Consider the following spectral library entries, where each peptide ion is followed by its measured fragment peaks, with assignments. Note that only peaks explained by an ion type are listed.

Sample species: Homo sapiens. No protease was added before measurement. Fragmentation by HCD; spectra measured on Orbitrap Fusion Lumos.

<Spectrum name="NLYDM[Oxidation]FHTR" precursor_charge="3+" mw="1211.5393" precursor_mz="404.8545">
<mz>110.071 120.081 136.076 175.119 200.139 207.116 211.107 228.134 259.142 276.167 280.651 322.169 354.168 379.683 395.215 402.677 411.682 413.225 426.133 461.215 484.206 493.213 560.294 643.331 707.328 758.358 822.355 921.417</mz>
<intensity>17 46 100 47 73 11 8 6 6 45 8 23 20 40 7 11 40 52 8 18 6 10 59 35 11 33 18 6</intensity>
<annotation>"immonium H" "immonium F" "immonium Y" "y1" "a2" "y3²⁺" "b2-NH3" "b2" "y2-NH3" "y2" "y4²⁺" "y5-CH4SO²⁺" "y5²⁺" "y6-CH4SO²⁺" "y3-H2O" "y6-H2O²⁺" "y6²⁺" "y3" "int YDM[Oxidation]" "y7-CH4SO²⁺" "y7-H2O²⁺" "y7²⁺" "y4" "y5-CH4SO" "y5" "y6-CH4SO" "y6" "y7-CH4SO"</annotation>
</Spectrum>
Estimated probability: 99%

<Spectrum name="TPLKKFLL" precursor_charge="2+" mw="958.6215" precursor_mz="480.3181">
<mz>120.081 132.102 171.113 181.097 199.108 245.186 294.181 312.191 381.271 405.764 414.770 429.794 471.313 520.350 648.449 715.451 761.529 828.530 858.583</mz>
<intensity>36 46 25 7 17 12 9 7 8 8 19 100 21 15 33 8 34 10 9</intensity>
<annotation>"immonium F" "y1" "a2" "b2-H2O" "b2" "y2" "b3-H2O" "b3" "y6²⁺" "b7-H2O²⁺" "b7²⁺" "y7²⁺" "prec-H2O²⁺" "y4" "y5" "b6" "y6" "b7" "y7"</annotation>
</Spectrum>
Estimated probability: 99%

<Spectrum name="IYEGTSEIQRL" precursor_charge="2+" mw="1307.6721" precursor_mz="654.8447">
<mz>136.076 187.072 249.160 265.118 277.155 293.113 416.261 529.346 745.423 846.470 903.490 1014.513 1032.529 1195.598</mz>
<intensity>47 7 72 9 34 14 10 14 22 19 73 17 100 23</intensity>
<annotation>"immonium Y" "int EG" "a2" "int YE-CO" "b2" "int YE" "y3" "y4" "y6" "y7" "y8" "y9-H2O" "y9" "y10"</annotation>
</Spectrum>
Estimated probability: 99%

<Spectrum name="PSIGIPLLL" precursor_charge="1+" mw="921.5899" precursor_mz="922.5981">
<mz>183.149 185.092 211.143 245.186 268.167 298.177 324.228 337.187 355.197 440.287 450.272 455.324 468.282 678.419</mz>
<intensity>16 16 48 19 9 16 25 15 100 45 13 50 29 15</intensity>
<annotation>"int IP-CO" "b2" "int IP" "y2" "int GIP" "b3" "int IPL" "b4-H2O" "b4" "a5" "b5-H2O" "y4" "b5" "b7"</annotation>
</Spectrum>
Estimated probability: 98%

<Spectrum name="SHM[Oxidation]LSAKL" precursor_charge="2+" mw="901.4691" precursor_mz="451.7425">
<mz>110.071 132.102 197.103 201.122 225.098 260.197 308.135 331.234 348.159 372.134 419.741 485.218 531.351 554.239 572.250 579.288 614.384 625.277 643.289 678.385</mz>
<intensity>54 27 23 11 100 22 28 13 13 47 48 27 14 23 26 17 32 44 37 39</intensity>
<annotation>"immonium H" "y1" "a2" "y4-NH3²⁺" "b2" "y2" "b3-CH4SO" "y3" "int M[Oxidation]LS" "b3" "prec-CH4SO²⁺" "b4" "y5" "b5-H2O" "b5" "b6-CH4SO" "y6-CH4SO" "b6-H2O" "b6" "y6"</annotation>
</Spectrum>
Estimated probability: 99%

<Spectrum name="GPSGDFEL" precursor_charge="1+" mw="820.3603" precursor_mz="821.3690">
<mz>120.081 127.087 155.082 242.077 242.114 243.134 260.088 261.145 281.125 299.135 320.124 357.140 386.167 390.200 396.151 407.156 414.162 449.168 504.208 533.235 543.220 561.231 633.251 662.275 672.263 690.273 764.347 803.356</mz>
<intensity>33 40 32 4 41 21 12 6 13 11 17 86 6 7 63 5 100 12 9 30 24 29 7 9 23 40 10 9</intensity>
<annotation>"immonium F" "a2" "b2" "int SGD-H2O" "b3" "y2-H2O" "int SGD" "y2" "b4-H2O" "b4" "int GDF" "int PSGD" "a5" "y3-H2O" "b5-H2O" "int SGDF" "b5" "int GDFE" "int PSGDF" "a6" "b6-H2O" "b6" "int PSGDFE" "a7" "b7-H2O" "b7" "y7" "prec-H2O"</annotation>
</Spectrum>
Estimated probability: 99%